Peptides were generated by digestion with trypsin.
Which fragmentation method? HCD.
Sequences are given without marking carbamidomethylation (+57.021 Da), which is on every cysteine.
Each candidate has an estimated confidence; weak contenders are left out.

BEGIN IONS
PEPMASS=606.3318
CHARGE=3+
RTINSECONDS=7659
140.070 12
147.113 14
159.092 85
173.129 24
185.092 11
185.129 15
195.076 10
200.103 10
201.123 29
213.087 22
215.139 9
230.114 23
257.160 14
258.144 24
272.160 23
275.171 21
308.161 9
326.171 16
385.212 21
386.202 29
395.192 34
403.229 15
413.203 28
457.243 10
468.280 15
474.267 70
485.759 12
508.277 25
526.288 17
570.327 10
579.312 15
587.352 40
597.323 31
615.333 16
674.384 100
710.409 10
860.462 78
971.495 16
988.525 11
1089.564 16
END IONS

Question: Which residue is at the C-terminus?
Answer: Lysine (K).

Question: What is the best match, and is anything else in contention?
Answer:
* ETLSLALTQWSLAQQK - very strong

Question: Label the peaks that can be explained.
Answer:
674.38  y6
159.09  immonium W
860.46  y7
474.27  y4
587.35  y5
597.32  b6-H2O
386.20  y3-NH3
201.12  internal LS
413.20  b4-H2O
173.13  internal LS-CO
258.14  y2-NH3
230.11  internal TQ
272.16  internal SLA
213.09  b2-H2O
275.17  y2
526.29  b5-H2O
971.50  y8-NH3
615.33  b6
1089.56  y9
326.17  b3-H2O
403.23  y3
185.13  internal LA
147.11  y1
257.16  y2-H2O
485.76  y8-H2O++
988.53  y8
457.24  y4-NH3
710.41  b7-H2O
200.10  internal AQ
570.33  y5-NH3
215.14  internal TL

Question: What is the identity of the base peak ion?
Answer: m/z 674.384 is assigned as y6, that is, the last 6 residues (SLAQQK), charge 1+.

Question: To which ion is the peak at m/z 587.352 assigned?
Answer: The ion y5 gives the peak at m/z 587.352; it corresponds to the last 5 residues (LAQQK), charge 1+.